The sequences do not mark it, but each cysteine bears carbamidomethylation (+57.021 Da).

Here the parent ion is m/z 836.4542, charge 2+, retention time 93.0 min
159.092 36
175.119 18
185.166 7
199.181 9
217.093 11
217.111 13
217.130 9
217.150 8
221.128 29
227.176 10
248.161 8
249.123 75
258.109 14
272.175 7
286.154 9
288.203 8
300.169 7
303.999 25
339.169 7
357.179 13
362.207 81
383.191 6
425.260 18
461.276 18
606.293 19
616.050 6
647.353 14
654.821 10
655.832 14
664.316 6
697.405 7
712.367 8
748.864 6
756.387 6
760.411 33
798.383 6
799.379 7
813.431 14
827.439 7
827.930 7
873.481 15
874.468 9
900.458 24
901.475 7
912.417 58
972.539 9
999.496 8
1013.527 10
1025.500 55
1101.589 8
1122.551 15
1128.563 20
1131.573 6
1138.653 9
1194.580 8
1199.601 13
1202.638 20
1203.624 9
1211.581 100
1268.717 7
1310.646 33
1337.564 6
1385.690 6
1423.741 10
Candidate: QEVITEVIPM[Oxidation]LEVR [probable, 90%]
Mods: oxidation on M10
Calculated mass: 1670.8913 Da
Error: +1.5 ppm
Intensity explained: 14%
Cleavages seen: 8 of 13
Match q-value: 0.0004
From protein: Syntaxin-binding protein 5 (STXBP5, E1BNK4)
Protein positions: 534-547
Precursor neutral mass: 1670.894 Da
Peak identities:
  175.119 y1
  258.109 b2
  339.169 b3-H2O
  357.179 b3
  760.411 y6
  827.439 precursor-H2O^2
  827.930 precursor-NH3^2
  873.481 y7
  972.539 y8
  1101.589 y9
  1202.638 y10
Probably co-isolated: TFLVWINEEDHLR, charge 2, m/z 836.43; its peaks: b2 249.123, y2 288.203, b3 362.207, y3 425.260, b4 461.276, b5 647.353, y7 912.417, y8 1025.500, y9 1211.581, y10 1310.646

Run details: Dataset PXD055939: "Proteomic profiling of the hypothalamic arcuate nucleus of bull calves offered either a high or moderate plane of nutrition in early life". Taxon: Bos taurus. Conditions of this sample: material: hypothalamic arcuate nucleus. Digestion of the proteins employed trypsin. The peptide ions were fragmented by HCD; the mass spectrometer was Q Exactive HF.